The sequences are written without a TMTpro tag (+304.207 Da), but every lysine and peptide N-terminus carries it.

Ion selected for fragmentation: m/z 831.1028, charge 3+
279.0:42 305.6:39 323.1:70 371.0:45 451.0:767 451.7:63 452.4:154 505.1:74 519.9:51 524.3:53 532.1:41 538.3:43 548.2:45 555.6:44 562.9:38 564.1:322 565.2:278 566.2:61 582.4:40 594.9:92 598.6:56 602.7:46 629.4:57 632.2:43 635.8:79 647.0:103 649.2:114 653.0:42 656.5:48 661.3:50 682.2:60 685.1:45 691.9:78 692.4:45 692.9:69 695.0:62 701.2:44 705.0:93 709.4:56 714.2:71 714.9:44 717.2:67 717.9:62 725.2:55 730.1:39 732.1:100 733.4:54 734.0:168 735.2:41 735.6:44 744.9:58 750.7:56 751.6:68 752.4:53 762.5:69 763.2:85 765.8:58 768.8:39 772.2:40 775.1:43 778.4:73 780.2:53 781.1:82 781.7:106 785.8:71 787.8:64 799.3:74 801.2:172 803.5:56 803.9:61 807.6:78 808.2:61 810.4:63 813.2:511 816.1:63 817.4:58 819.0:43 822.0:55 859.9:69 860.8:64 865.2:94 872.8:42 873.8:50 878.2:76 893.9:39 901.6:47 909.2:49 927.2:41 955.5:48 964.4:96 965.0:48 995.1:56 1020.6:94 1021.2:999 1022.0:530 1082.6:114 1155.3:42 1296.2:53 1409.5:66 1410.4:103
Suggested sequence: FADNAADTADIGFDAQLK
Match probability: 0.99
Lower-ranked matches: none found
Modifications: only the fixed ones
Formula: C98[13C]14H173N23[15N]4O36
Backbone bonds with an ion: 9 of 17
Neutral mass: 2490.287 Da
Order taken from the database: A2-D10
Peak identities: 451.0 (y1), 564.1 (y2), 692.4 (y3), 763.2 (y4), 878.2 (y5), 1082.6 (y7), 1020.6 (y17++), 649.2 (b10++), 1409.5 (b11), 705.0 (b11++), 734.0 (b12++), 865.2 (b14++), 964.4 (b16++), 1021.2 (b17++), 647.0 (y9-H2O++ or y9-NH3++)

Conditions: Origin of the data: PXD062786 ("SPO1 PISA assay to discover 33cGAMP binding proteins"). The analysed material came from Bacillus phage SPO1. Sample details: material: phage-infected cell lysate; extract: soluble protein after heat treatment (PISA); multiplexed conditions: buffer control, 3′3′-cGAMP 200 µM, 3′3′-cGG 200 µM; heat gradient 48–58 °C. Digestion enzyme: trypsin. Instrument = Orbitrap Eclipse; fragmentation = CID. Expect fragment mass errors of up to 0.5 m/z.